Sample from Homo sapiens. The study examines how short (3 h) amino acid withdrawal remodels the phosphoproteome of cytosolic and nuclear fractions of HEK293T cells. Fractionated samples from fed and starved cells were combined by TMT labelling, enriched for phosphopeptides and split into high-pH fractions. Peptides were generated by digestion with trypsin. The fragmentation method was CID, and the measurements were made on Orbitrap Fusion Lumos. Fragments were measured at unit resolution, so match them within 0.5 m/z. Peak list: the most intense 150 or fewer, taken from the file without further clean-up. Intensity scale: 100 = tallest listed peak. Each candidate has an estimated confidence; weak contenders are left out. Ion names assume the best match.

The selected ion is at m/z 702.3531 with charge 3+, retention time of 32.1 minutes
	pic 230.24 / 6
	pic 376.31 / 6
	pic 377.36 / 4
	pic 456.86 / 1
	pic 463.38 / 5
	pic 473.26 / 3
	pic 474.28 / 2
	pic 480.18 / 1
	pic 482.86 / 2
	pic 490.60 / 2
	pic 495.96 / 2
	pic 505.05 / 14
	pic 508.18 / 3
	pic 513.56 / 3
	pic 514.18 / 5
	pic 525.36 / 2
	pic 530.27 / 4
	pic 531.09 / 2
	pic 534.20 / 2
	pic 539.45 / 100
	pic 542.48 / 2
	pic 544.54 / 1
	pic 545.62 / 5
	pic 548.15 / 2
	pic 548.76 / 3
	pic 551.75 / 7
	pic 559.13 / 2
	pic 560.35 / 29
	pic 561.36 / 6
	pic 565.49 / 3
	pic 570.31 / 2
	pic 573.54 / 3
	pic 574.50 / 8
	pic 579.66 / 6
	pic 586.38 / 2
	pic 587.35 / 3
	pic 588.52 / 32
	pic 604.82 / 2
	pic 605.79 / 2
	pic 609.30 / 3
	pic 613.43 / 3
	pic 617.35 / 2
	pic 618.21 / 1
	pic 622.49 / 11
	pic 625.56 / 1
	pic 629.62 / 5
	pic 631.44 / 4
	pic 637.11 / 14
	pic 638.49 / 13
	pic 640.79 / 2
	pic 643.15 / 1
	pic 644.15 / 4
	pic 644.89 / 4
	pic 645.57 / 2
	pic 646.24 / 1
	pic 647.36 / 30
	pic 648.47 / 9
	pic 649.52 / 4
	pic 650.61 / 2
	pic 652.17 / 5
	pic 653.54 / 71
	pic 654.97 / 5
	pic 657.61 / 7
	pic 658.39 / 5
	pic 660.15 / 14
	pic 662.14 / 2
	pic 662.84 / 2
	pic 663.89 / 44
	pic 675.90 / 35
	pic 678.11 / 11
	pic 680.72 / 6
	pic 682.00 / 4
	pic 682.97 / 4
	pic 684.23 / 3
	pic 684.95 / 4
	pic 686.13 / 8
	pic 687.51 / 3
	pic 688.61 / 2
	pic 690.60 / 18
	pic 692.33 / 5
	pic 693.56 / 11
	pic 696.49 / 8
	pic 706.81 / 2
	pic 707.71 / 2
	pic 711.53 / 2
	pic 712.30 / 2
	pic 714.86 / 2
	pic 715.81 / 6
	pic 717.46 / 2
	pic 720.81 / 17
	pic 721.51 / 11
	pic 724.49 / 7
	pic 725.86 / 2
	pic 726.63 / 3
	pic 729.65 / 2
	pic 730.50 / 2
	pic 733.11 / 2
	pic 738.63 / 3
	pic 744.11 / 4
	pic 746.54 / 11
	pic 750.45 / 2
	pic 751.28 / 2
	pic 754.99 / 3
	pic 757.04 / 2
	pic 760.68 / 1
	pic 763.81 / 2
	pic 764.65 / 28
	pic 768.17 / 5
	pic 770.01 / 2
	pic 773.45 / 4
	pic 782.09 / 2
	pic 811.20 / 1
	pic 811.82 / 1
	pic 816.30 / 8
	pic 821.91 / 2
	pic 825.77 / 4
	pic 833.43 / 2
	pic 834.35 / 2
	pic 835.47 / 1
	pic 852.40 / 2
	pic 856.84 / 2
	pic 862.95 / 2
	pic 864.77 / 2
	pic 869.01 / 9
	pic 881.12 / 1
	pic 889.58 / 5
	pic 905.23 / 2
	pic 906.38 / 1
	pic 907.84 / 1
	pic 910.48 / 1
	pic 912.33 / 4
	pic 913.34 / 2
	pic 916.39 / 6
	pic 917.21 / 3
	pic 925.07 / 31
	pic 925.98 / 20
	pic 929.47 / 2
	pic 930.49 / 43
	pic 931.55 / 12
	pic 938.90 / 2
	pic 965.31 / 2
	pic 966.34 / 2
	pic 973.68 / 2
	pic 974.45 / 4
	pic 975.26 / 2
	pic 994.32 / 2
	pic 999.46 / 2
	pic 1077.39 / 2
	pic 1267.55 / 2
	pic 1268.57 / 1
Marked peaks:
- 539.45: b7-H3PO4²⁺
- 930.49: y7
- 588.52: b7²⁺
- 647.36: y4
- 560.35: y3
- 764.65: b11-H2O²⁺ or b11-NH3²⁺
- 720.81: b10-H2O²⁺
- 505.05: b6²⁺
- 637.11: b8²⁺ or b3
- 931.55: y7 iso1
- 746.54: y5
- 648.47: y4 iso1
- 724.49: b11-H3PO4²⁺
- 376.31: y1
- 561.36: y3 iso1
- 631.44: b9-H3PO4²⁺
- 508.18: b2
- 609.30: a3
- 834.35: b5-H2O
- 852.40: b5
- 835.47: b5-H2O iso1
Best hit: (tmt)-FMEQSRS(ph)PSVSPSK(tmt)
P(correct): 90%
Other candidates: (tmt)-FMEQS(ph)RSPSVSPSK(tmt) - 5%
PTMs: a TMT 6/10/11-plex tag on the N-terminus, phosphorylation on S7 and a TMT 6/10/11-plex tag on K14
Formula: C82[13C]8H148N21[15N]2O30PS
Calculated mass: 2104.0430 Da
Matched intensity: 37%
Bonds covered: 8 of 13
Residues the ladder does not order: F1-M2, E3-S5, P8-S9, P12-S13